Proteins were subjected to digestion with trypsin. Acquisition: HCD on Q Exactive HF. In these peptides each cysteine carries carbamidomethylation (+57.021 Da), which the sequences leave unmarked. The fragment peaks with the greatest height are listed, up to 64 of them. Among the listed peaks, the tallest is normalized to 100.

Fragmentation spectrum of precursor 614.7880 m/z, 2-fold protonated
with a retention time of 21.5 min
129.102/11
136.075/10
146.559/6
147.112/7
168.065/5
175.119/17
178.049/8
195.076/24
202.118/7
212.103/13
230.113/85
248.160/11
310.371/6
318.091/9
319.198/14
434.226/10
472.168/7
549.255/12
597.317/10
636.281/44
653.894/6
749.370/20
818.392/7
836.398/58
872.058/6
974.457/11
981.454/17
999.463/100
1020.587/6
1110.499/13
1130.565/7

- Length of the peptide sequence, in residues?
  11 residues in total.

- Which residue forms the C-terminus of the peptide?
  Lysine, written K.

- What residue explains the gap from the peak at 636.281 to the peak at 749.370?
  The observed gap, 113.089, agrees with the residue mass of leucine or isoleucine (L/I), 113.084.

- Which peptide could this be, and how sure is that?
  TQYSLSDDATK (0.99)

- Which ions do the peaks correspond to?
  147.112 y1; 248.160 y2; 319.198 y3; 434.226 y4; 549.255 y5; 636.281 y6; 749.370 y7; 836.398 y8; 999.463 y9; 230.113 b2; 129.102 y1-18; 818.392 y8-18; 981.454 y9-18; 1110.499 y10-17; 212.103 b2-18; 202.118 a2; 318.091 internal-SDD; 136.075 imm(Y)

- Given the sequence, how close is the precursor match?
  A theoretical m/z of 614.7882 puts the error at -0.4 ppm.

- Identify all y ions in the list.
  y1, y2, y3, y4, y5, y6, y7, y8 and y9.

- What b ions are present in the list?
  b2.

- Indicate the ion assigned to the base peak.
  What appears at m/z 999.463 is y9, namely the last 9 residues (YSLSDDATK), charge 1+.